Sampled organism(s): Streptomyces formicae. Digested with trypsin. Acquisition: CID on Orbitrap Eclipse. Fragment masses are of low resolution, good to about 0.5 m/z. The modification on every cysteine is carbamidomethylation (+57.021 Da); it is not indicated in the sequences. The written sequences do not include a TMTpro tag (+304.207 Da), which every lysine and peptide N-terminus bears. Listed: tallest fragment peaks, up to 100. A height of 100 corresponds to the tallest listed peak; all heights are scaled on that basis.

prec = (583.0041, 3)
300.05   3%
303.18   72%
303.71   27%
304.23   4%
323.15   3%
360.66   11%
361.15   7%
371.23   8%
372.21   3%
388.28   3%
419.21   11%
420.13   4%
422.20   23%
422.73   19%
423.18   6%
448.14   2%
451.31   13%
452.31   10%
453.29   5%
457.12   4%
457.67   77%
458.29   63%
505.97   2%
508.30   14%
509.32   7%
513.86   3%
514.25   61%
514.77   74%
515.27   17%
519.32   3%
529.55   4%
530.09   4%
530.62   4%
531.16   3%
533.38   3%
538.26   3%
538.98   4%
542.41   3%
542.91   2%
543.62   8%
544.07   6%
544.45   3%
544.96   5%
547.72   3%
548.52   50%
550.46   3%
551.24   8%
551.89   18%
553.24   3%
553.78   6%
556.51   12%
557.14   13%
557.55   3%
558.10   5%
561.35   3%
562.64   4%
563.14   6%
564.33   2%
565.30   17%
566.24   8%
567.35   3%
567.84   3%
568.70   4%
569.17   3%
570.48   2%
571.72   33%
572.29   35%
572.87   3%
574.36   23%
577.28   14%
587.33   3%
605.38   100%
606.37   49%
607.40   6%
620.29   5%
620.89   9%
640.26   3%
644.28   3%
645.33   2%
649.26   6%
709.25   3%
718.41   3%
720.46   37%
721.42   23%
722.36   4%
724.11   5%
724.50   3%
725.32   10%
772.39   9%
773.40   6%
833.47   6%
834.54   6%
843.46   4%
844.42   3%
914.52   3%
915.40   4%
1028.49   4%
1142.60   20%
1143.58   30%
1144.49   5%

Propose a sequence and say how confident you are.
1. NPAGQAALDPGK | very strong

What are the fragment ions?
451.31 [y1]; 508.30 [y2]; 605.38 [y3]; 303.18 [y3 2+]; 720.46 [y4]; 360.66 [y4 2+]; 833.47 [y5]; 419.21 [b1]; 644.28 [b4]; 772.39 [b5]; 843.46 [b6]; 422.20 [b6 2+]; 914.52 [b7]; 457.67 [b7 2+]; 514.77 [b8 2+]; 1142.60 [b9]; 572.29 [b9 2+]; 1143.58 [y9-NH3]; 577.28 [prec-H2O 3+]; 420.13 [b1 isotope]; 606.37 [y3 isotope]; 721.42 [y4 isotope]; 773.40 [b5 isotope]; 1144.49 [y9-NH3 isotope]